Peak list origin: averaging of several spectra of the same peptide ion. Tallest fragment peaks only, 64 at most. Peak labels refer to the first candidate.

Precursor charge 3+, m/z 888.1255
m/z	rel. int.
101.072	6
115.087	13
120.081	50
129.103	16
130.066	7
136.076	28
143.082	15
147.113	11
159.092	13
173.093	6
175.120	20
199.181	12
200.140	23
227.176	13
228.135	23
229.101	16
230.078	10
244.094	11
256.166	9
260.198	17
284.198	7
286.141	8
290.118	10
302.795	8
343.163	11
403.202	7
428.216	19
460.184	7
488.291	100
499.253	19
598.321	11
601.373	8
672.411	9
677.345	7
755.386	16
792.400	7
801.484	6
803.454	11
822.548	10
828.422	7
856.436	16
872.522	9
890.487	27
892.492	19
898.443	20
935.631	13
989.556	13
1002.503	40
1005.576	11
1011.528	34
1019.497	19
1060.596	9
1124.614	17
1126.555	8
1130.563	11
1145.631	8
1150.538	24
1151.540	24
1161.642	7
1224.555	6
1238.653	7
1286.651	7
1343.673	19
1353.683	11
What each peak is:
147.113	y1+
260.198	y2+
488.291	y4+
601.373	y5+
672.411	y6+
803.454	y7+
890.487	y8+
989.556	y9+
1060.596	y10+
1161.642	y11+
228.135	b2+
898.443	b8+
1011.528	b9+
1124.614	b10+
129.103	y1-H2O+
200.140	a2+
290.118	SMA internal
403.202	SMAI internal
120.081	immonium F
First choice: NLGFSHLEIIN[Deamidated]DFTAVSMAIPMLK [0.99]
Taxon: Escherichia coli
Order not shown by the fragments: N1-L2, G3-E8, N11-F13, P21-M22

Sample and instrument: organism=Escherichia coli. Fragmentation method: HCD.